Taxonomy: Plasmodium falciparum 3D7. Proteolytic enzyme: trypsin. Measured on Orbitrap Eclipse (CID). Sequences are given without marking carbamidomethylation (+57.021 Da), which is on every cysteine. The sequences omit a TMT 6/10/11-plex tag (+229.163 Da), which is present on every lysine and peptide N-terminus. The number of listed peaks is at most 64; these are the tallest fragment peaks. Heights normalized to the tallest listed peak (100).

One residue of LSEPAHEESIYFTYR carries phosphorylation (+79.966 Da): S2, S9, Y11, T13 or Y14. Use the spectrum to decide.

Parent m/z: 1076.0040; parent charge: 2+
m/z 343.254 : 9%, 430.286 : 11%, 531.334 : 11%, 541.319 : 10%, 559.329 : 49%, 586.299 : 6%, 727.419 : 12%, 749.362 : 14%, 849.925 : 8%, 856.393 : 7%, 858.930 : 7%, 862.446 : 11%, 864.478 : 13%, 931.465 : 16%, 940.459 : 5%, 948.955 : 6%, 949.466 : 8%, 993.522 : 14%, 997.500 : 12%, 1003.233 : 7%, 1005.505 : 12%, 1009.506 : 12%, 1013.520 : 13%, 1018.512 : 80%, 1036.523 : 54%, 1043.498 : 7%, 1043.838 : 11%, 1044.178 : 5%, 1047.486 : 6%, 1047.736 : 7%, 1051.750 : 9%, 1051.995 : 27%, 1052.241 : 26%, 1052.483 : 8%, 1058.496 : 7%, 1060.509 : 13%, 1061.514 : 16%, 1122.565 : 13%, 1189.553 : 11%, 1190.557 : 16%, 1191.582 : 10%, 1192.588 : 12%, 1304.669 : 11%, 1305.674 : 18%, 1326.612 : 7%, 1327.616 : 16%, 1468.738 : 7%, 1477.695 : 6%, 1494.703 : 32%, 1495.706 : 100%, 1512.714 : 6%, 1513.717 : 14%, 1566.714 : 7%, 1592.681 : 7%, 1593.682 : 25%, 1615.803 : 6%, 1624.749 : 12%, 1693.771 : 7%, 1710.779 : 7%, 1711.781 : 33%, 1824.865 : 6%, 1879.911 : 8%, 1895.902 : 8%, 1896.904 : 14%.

The site is S9, that is, LSEPAHEES[+79.9663]IYFTYR. The site that agrees with y5+ at 749.362 and y6+ at 862.446 is S9 and not Y11. With the modification on S9 there is a fit to y4+ at 586.299, y5+ at 749.362 and y6+ at 862.446; with it on T13 there is not. Compatible with y4+ at 586.299, y5+ at 749.362 and y6+ at 862.446: S9. Not compatible: Y14.

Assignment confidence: firm, 99%
Peak assignments: b1+ = 343.254; b2+ = 430.286; a3+ = 531.334; b3-H2O+ = 541.319; b3+ = 559.329; y4+ = 586.299; b5+ = 727.419; y5+ = 749.362; y6+ = 862.446; b6+ = 864.478; y7-H3PO4+ = 931.465; b7+ = 993.522; y8-H3PO4+ = 1060.509; y8-H3PO4+ iso1 = 1061.514; b8+ = 1122.565; y9-H3PO4+ = 1189.553; y9-H3PO4+ iso1 = 1190.557; b9-H3PO4+ = 1191.582; b9-H3PO4+ iso1 = 1192.588; b10-H3PO4+ = 1304.669; y10-H3PO4+ = 1326.612; y12-H3PO4+ = 1494.703; y12+ = 1592.681; y14-H3PO4+ = 1710.779